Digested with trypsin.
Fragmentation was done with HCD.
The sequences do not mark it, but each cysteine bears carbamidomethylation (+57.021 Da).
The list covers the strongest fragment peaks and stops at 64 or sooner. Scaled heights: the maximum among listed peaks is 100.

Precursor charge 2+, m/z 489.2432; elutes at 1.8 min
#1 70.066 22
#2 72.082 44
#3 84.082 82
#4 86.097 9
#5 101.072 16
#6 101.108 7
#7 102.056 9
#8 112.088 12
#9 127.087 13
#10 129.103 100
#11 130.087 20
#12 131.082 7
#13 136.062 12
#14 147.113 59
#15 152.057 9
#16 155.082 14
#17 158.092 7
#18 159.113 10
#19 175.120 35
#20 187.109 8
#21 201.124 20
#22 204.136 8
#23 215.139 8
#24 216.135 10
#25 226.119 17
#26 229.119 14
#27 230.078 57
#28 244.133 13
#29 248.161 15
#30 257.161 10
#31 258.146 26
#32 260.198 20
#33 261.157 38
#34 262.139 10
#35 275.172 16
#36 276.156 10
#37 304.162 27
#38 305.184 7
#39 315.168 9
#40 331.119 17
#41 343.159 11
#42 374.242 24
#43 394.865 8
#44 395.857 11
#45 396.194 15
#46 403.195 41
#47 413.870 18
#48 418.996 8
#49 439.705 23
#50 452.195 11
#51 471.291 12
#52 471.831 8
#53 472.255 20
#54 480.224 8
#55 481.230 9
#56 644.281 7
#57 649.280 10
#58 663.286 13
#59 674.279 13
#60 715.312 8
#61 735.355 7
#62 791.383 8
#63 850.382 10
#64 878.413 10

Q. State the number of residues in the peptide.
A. Its length is 8 residues.

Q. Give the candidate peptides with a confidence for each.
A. VSKEEEEK
Estimated probability: 98%
Also possible: nothing close

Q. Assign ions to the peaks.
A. imm. V 72.08 | imm. K-NH3 84.08 | imm. K 101.11 | imm. E 102.06 | y1-H2O 129.10 | y1-NH3 130.09 | y1 147.11 | a2 159.11 | b2 187.11 | y2-H2O 258.15 | y2 276.16 | b6-NH3 2+ 343.16 | y6 2+ 396.19 | y5 663.29 | y6 791.38 | y7 878.41

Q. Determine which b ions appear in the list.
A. b2.

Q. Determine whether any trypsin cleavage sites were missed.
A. Count: 1. Location: after K3.